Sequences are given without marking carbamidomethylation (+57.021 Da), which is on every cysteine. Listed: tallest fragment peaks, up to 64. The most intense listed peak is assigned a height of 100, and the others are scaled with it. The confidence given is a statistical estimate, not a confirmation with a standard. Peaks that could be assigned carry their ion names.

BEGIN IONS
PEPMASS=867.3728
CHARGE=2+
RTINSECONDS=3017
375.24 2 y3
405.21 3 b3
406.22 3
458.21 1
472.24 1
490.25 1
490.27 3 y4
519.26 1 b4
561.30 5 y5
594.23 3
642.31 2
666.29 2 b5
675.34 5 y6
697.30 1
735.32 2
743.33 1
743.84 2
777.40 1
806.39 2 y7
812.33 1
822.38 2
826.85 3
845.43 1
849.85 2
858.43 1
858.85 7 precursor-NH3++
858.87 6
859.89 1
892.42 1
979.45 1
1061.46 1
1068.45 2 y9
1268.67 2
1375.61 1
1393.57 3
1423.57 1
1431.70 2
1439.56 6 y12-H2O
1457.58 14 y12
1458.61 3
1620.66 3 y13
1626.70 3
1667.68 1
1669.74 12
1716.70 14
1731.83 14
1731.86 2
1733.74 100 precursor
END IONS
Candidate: LYQNM[+15.9949]DM[+15.9949]MNADISR (65%); LYQNM[+15.9949]DMM[+15.9949]NADISR (35%)
Too few site-determining ions to place the modification firmly.
Protein match: Cyanophage baseplate Pam3 plug gp18 domain-containing protein (A0A6M4B9Y7)

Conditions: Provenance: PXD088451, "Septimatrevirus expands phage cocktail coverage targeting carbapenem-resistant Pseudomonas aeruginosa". Enzyme used for proteolysis: trypsin. The instrument was timsTOF HT.